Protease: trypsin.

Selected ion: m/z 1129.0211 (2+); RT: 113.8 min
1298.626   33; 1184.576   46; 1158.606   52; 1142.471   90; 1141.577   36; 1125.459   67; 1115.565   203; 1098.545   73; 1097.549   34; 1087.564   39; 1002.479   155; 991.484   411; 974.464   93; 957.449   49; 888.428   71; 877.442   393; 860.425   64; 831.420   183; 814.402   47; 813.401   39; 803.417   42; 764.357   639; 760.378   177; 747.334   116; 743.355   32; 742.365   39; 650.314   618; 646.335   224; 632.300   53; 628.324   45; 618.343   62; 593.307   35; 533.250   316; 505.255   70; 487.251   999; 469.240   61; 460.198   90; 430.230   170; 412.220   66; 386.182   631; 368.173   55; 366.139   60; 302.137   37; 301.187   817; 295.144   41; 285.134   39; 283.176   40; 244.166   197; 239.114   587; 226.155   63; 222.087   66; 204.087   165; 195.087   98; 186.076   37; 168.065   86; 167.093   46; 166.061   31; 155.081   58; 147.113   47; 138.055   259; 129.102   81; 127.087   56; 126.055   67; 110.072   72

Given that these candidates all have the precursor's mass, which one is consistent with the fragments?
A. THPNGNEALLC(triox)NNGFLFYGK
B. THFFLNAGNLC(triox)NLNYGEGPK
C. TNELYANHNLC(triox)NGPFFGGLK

(B)
Matching the b and y ions to the spectrum gives 2 for A, 19 for B and 1 for C.

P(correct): 0.90
Annotated peaks:
- y1, 147.113
- y2, 244.166
- y3, 301.187
- y4, 430.230
- y5, 487.251
- y6, 650.314
- y7, 764.357
- y8, 877.442
- y9, 991.484
- y10, 1142.471
- b2, 239.114
- b3, 386.182
- b4, 533.250
- b5, 646.335
- b6, 760.378
- b7, 831.420
- b8, 888.428
- b9, 1002.479
- b10, 1115.565
- y1-H2O, 129.102
- y2-H2O, 226.155
- y3-H2O, 283.176
- y4-H2O, 412.220
- y5-H2O, 469.240
- y6-H2O, 632.300
- y9-NH3, 974.464
- y10-NH3, 1125.459
- b3-H2O, 368.173
- b5-H2O, 628.324
- b6-H2O, 742.365
- b6-NH3, 743.355
- b7-H2O, 813.401
- b10-H2O, 1097.549
- b10-NH3, 1098.545
- a4, 505.255
- a5, 618.343
- a7, 803.417
- a10, 1087.564
- GP-CO internal, 127.087
- GP internal, 155.081
- HF internal, 285.134
- FF internal, 295.144
- imm(H), 110.072